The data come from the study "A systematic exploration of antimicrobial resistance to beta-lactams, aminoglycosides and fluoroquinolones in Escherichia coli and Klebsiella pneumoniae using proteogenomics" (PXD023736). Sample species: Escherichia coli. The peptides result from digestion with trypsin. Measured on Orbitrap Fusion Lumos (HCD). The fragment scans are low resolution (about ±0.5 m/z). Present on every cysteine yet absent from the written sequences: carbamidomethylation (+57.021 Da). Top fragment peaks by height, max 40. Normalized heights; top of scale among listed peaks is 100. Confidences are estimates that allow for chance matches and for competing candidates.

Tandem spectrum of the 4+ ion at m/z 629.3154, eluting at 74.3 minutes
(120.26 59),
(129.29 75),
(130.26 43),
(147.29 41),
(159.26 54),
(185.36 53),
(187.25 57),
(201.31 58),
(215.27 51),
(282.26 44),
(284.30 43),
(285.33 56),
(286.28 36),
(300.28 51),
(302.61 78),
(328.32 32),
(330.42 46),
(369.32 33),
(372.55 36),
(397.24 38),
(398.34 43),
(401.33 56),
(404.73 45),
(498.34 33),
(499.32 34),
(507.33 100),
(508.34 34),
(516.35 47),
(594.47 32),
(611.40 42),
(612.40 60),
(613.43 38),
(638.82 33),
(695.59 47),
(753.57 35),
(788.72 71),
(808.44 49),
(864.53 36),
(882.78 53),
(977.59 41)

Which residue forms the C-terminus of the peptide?
That is lysine (K).

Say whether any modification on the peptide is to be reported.
Yes. What should be reported: oxidation on M8.

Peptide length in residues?
Residue count: 23.

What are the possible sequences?
- SGHPGAPM[Oxidation]GMADIAEVLWRDFLK, 0.90
- SGHPGAPMGM[Oxidation]ADIAEVLWRDFLK, 0.10
The site of the modification is ambiguous.

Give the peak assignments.
147.29: y1; 864.53: y6; 977.59: y7; 695.59: y11++; 788.72: y13++; 882.78: y15++; 282.26: b3; 507.33: b6; 808.44: b9; 404.73: b9++; 120.26: imm F; 159.26: imm W; 508.34: b6 isotope

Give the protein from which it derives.
Transketolase 1 (tktA, P27302), residues 24 to 46.

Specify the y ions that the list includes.
y1, y6, y7, y11, y13 and y15.

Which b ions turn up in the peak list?
b3, b6 and b9.